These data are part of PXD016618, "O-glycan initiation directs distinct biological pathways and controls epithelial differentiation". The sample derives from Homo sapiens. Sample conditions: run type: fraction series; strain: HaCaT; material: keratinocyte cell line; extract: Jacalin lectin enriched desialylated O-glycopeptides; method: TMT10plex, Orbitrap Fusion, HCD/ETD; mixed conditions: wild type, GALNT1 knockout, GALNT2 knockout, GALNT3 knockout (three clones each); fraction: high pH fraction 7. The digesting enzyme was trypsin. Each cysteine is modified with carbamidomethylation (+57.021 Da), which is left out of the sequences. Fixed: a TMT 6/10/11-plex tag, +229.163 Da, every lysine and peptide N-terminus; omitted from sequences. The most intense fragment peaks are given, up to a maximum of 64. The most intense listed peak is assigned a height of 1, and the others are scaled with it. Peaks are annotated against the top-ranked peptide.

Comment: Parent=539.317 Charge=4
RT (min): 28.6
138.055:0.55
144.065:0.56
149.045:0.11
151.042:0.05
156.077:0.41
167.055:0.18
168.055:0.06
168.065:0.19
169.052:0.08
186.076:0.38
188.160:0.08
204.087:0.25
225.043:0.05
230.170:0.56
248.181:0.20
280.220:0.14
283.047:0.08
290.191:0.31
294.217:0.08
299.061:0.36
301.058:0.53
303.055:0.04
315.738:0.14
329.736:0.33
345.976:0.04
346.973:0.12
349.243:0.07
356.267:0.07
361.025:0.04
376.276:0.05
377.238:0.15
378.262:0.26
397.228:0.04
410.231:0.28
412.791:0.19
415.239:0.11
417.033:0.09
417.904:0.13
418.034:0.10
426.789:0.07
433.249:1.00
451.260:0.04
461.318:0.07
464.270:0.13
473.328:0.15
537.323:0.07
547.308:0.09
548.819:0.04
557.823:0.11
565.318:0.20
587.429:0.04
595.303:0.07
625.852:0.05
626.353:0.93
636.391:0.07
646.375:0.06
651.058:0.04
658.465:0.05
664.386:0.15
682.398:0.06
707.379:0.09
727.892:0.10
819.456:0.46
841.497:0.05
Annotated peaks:
* 138.055 = HexNAc fragment oxonium
* 144.065 = HexNAc fragment oxonium
* 168.065 = HexNAc-2H2O oxonium
* 186.076 = HexNAc-H2O oxonium
* 204.087 = HexNAc oxonium
* 230.170 = intact tag
* 294.217 = b1^2+
* 329.736 = b2^2+
* 376.276 = y1
* 378.262 = b3^2+
* 426.789 = b4^2+
* 473.328 = y2
* 587.429 = b1
* 651.058 = Y0^3+
* 658.465 = b2
* 841.497 = y6-CH4SO
Peptide candidates:
1. KAPPPPPTSM(ox)PK plus O-linked sugar of composition HexNAc1 (+203.079 Da), site not determined (fairly confident)